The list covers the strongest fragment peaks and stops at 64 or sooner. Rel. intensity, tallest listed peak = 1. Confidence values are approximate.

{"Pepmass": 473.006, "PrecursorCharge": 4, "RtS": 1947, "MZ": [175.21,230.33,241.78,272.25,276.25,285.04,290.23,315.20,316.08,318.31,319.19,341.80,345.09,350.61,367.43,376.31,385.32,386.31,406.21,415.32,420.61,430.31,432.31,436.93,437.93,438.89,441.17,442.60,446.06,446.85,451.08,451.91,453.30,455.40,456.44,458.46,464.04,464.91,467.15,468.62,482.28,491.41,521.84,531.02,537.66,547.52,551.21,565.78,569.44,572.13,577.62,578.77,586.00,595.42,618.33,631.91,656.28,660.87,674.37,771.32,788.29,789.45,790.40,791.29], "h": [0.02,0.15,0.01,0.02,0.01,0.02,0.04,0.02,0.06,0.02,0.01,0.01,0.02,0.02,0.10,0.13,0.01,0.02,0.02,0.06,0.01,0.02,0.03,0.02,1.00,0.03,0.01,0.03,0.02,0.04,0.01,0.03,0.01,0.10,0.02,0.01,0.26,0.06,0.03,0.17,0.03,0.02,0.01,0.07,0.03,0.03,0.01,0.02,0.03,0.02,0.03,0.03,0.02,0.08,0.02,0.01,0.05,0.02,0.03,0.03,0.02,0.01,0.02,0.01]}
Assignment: [TMT6plex]-DHSMEDPDK[TMT6plex]K[TMT6plex] (0.99)
Modified residues: a TMT 6/10/11-plex tag on the N-terminus, a TMT 6/10/11-plex tag on K9 and a TMT 6/10/11-plex tag on K10
Share of listed intensity explained: 21%
Cleavages seen: 6 of 9
Protein's organism: Mus musculus
Precursor neutral mass: 1887.995 Da
Residues the ladder does not order: D1-H2, D6-D8
Explained peaks: 367.43 y2++, 376.31 y1, 415.32 b5++, 468.62 parent-H2O++++, 482.28 b2, 531.02 y5++, 569.44 b3, 595.42 y6++, 660.87 y7++

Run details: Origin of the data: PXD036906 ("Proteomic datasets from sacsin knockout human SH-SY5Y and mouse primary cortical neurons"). Sampled organism(s): Mus musculus. The proteins were cleaved with trypsin. These are CID spectra. MS2 resolution: low (0.5 m/z tolerance).